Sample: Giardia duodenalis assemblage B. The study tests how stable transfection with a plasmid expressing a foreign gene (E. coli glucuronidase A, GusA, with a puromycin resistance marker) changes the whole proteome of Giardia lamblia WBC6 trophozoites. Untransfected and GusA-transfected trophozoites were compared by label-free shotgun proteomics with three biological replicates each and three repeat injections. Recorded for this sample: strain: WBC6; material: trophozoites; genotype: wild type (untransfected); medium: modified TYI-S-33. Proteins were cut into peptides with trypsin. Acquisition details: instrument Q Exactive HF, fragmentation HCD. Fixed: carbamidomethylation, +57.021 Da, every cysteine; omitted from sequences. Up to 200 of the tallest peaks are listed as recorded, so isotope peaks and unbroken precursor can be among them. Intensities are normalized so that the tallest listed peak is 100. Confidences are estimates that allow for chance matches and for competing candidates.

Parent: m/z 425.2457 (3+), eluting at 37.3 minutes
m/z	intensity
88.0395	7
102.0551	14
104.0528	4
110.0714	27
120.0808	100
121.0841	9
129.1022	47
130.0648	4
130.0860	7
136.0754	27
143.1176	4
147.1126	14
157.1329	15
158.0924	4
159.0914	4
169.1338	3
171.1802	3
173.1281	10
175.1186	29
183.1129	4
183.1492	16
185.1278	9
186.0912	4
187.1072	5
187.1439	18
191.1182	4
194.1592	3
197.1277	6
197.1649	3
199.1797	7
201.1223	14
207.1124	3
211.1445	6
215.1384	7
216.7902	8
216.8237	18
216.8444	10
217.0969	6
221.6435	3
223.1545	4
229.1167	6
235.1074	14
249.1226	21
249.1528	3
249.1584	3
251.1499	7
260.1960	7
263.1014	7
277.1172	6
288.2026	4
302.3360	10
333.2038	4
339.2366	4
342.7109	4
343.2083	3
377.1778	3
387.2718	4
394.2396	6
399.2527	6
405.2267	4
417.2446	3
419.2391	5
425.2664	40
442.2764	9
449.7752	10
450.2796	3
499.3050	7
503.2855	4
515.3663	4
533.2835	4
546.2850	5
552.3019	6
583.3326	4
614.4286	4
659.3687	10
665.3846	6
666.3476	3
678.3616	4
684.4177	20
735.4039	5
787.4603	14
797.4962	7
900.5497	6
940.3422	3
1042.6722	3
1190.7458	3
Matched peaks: y1 = 175.1186; y3 = 417.2446; y4 = 546.2850; y5 = 659.3687; y6 = 787.4603; y6(2+) = 394.2396; y7 = 900.5497; y8(2+) = 499.3050; y8(3+) = 333.2038; b2 = 277.1172; y1-NH3 = 158.0924; a2 = 249.1226; precursor-H2O(3+) = 419.2391; int. PIK = 339.2366; Imm-E = 102.0551; Imm-F = 120.0808; Imm-F 13C = 121.0841
First choice: FEPIKIEIER
Est. probability: 0.90
Elemental formula: C59H96N14O17
Matched intensity: 31%
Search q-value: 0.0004
Neutral mass: 1272.715 Da